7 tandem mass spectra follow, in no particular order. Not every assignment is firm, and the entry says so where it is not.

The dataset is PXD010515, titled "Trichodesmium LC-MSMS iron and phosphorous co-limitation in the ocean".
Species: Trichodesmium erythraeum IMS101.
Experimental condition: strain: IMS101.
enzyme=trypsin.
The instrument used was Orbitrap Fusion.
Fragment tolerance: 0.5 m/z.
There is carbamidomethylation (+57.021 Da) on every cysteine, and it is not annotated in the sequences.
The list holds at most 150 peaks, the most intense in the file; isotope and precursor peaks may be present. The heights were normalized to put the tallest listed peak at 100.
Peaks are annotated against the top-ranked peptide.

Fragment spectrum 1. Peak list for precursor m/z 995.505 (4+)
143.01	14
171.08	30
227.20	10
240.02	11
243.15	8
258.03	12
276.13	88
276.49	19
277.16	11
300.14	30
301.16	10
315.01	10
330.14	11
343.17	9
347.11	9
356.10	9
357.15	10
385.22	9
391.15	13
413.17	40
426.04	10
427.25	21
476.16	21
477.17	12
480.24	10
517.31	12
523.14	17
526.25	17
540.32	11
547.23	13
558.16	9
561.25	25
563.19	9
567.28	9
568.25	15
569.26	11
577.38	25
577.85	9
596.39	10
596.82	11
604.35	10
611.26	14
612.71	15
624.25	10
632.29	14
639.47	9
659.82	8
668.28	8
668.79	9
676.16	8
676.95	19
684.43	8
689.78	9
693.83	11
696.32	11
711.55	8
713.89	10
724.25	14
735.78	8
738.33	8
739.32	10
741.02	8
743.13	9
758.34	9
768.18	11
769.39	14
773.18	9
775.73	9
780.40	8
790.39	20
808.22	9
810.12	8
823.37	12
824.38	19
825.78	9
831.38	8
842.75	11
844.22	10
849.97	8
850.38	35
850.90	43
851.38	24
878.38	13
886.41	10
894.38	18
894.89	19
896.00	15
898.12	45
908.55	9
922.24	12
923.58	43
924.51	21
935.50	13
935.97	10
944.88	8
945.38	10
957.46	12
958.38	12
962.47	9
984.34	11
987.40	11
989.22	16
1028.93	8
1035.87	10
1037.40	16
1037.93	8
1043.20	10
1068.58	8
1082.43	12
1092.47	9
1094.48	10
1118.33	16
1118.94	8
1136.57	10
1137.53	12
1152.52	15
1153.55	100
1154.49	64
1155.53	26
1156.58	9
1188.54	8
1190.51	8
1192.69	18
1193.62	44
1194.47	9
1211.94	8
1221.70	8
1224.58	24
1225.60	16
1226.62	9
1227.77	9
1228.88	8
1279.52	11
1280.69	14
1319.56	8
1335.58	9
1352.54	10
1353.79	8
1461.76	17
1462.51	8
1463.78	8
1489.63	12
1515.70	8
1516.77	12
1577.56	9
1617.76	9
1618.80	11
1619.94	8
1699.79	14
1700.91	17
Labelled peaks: no assignments
Putative peptide: unknown

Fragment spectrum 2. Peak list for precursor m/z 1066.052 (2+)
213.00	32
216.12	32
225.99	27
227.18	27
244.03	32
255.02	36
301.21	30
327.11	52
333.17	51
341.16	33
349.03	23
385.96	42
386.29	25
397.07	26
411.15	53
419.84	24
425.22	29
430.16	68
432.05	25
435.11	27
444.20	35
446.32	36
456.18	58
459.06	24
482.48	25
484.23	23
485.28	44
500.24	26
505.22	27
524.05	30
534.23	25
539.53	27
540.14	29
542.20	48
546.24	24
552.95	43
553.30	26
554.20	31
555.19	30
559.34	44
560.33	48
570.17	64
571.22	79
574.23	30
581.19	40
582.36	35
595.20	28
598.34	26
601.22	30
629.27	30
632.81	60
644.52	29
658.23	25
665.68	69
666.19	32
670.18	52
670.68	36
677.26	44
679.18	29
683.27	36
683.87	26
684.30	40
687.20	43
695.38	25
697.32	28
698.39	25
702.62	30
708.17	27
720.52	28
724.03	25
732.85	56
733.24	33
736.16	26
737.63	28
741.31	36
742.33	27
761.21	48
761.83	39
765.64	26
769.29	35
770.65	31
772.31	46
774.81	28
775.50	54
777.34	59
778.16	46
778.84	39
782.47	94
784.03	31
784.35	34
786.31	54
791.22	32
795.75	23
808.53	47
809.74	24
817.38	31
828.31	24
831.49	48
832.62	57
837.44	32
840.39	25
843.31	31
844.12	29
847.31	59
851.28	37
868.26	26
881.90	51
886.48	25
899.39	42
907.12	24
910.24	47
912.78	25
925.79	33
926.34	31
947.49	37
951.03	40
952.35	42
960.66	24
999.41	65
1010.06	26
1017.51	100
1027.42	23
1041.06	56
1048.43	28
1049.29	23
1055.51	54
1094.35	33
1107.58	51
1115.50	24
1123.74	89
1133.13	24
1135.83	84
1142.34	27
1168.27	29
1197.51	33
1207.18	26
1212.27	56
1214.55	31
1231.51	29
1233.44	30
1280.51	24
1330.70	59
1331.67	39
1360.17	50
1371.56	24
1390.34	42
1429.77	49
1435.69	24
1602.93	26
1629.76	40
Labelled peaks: no assignments
Putative peptide: no confident match

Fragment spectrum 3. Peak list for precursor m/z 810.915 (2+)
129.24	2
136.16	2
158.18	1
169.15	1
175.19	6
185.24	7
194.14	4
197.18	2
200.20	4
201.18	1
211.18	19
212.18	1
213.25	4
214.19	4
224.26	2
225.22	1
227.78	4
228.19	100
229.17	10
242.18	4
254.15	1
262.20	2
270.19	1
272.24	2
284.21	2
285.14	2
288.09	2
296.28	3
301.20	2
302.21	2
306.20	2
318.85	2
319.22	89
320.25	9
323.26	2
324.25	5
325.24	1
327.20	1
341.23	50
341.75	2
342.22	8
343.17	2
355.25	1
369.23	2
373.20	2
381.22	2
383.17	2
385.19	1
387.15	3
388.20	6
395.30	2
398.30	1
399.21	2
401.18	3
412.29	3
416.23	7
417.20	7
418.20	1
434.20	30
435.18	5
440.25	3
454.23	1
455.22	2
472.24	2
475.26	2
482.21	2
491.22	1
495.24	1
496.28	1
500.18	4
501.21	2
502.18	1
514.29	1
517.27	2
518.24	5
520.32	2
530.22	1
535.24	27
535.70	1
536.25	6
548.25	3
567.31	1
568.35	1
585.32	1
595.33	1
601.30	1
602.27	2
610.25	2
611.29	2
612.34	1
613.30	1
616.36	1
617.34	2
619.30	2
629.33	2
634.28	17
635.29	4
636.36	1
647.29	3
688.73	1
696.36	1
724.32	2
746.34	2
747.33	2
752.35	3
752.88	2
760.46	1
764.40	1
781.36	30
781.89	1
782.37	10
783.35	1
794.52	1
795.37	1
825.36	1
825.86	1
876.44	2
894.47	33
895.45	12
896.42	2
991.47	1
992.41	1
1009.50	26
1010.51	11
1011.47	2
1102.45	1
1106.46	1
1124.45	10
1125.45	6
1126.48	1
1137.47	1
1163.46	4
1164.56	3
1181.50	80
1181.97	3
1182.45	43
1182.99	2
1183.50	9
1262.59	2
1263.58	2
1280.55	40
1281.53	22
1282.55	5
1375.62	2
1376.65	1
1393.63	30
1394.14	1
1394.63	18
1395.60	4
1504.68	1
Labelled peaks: no assignments
Putative peptide: none found

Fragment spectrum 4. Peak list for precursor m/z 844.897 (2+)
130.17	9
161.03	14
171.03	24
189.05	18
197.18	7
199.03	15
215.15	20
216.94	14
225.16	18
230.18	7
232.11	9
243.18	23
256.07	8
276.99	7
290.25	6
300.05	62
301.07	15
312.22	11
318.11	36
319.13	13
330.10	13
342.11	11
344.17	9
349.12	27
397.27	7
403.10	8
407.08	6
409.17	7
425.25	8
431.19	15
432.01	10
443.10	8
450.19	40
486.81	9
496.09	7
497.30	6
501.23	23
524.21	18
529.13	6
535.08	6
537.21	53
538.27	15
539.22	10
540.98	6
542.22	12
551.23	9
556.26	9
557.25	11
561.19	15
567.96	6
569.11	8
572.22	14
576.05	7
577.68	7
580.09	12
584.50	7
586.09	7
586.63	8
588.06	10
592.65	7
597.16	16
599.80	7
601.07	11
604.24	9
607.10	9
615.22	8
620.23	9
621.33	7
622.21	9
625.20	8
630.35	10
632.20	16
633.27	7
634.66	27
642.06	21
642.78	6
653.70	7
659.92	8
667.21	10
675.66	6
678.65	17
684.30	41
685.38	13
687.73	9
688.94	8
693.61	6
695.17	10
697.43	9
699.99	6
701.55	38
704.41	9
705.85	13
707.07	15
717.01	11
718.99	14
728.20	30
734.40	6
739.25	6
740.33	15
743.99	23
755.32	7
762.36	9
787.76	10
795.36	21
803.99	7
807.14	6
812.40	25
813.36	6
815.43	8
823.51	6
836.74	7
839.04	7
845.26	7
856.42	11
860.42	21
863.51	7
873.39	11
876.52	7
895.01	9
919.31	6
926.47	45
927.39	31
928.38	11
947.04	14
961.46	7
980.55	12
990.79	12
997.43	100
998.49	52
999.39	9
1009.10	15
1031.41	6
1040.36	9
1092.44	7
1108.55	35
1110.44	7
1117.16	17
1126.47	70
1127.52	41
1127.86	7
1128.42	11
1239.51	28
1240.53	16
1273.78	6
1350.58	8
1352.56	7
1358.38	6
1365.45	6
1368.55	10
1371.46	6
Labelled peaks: no assignments
Putative peptide: unidentified

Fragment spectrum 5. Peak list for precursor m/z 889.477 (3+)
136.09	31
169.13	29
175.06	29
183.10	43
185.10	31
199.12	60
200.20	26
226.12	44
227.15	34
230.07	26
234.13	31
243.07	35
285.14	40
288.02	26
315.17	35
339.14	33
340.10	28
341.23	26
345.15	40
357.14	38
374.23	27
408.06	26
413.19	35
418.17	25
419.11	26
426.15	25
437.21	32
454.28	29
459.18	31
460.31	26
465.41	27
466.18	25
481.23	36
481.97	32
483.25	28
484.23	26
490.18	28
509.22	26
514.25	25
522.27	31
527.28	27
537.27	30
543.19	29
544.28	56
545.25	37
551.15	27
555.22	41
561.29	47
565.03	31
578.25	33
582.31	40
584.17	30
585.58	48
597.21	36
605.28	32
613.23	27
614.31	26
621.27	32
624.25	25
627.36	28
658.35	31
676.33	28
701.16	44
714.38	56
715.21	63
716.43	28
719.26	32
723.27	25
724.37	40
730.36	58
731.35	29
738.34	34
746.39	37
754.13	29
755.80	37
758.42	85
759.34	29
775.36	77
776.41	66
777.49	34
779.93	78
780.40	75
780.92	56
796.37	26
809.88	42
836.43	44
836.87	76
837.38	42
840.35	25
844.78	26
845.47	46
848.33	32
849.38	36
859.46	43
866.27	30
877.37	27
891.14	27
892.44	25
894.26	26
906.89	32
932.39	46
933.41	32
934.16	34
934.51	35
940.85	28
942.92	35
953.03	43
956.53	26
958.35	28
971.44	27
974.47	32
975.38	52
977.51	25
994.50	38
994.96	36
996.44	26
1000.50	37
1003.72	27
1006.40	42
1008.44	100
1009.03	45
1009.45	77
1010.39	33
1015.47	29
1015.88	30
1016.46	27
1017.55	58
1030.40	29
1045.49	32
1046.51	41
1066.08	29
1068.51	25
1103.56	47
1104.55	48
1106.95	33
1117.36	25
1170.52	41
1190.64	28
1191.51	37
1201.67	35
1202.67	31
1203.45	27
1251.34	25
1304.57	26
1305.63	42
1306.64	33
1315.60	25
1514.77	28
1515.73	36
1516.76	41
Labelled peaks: no assignments
Putative peptide: no reliable match

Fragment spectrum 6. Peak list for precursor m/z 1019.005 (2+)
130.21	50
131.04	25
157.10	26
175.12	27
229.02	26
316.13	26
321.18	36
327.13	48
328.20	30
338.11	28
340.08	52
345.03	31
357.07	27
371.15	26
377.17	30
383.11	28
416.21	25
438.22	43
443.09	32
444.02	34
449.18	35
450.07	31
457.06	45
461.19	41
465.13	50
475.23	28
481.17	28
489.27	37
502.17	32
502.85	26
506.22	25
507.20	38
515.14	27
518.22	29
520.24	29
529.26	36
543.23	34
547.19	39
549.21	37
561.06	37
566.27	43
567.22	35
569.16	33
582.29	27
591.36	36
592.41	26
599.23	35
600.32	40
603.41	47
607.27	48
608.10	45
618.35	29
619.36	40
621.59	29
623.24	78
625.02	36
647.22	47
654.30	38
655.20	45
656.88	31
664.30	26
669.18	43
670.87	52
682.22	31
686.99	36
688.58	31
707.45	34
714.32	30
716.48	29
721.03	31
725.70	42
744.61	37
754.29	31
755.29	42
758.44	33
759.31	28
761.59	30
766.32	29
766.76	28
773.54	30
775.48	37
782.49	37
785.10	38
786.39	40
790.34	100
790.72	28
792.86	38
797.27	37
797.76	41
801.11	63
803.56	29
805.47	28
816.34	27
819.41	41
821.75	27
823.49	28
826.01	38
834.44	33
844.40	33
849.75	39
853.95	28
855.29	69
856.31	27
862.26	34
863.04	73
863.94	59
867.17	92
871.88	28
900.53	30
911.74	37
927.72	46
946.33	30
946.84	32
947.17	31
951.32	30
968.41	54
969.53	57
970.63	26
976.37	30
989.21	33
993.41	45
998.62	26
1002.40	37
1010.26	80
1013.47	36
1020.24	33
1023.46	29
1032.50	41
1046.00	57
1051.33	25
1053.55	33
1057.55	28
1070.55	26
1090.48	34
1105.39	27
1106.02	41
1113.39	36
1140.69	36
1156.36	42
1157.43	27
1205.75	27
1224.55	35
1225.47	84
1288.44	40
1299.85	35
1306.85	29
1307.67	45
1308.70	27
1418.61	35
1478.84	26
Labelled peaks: 377.17: y3, 506.22: y4, 607.27: y5, 754.29: y6, 782.49: y13²⁺, 826.01: y14²⁺, 855.29: y7, 856.31: y7 13C, 951.32: y8-NH3, 968.41: y8, 1010.26: p-H2O²⁺, 1051.33: b10-H2O, 1306.85: y11
Putative peptide: SAIDSQEPIQLTFTETEK, probability 70%

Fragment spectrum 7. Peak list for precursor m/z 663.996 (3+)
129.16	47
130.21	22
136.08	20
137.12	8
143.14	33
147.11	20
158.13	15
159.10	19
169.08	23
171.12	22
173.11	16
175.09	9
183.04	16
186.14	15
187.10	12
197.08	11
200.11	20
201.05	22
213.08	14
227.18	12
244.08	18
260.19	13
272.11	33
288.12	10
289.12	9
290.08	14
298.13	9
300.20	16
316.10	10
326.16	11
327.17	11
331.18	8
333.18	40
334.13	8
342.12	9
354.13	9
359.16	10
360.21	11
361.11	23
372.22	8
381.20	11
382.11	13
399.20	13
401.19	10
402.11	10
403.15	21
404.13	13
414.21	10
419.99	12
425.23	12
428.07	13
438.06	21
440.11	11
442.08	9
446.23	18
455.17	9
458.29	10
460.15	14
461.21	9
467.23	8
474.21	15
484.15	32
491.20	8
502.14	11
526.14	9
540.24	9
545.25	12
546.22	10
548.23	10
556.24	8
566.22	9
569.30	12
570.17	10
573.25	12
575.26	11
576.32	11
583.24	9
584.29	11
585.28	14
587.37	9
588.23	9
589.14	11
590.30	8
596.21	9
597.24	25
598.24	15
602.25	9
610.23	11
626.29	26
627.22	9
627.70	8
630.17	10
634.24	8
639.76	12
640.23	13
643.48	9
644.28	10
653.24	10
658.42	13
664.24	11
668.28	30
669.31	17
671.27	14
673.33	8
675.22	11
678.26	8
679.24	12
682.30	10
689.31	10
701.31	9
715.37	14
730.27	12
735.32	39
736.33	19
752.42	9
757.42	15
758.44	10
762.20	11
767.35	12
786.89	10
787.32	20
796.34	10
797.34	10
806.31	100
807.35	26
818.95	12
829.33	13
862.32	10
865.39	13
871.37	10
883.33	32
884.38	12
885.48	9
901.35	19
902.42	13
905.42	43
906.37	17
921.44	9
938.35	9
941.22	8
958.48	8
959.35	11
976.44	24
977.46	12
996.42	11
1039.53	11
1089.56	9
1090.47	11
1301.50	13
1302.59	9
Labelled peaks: no assignments
Putative peptide: no confident match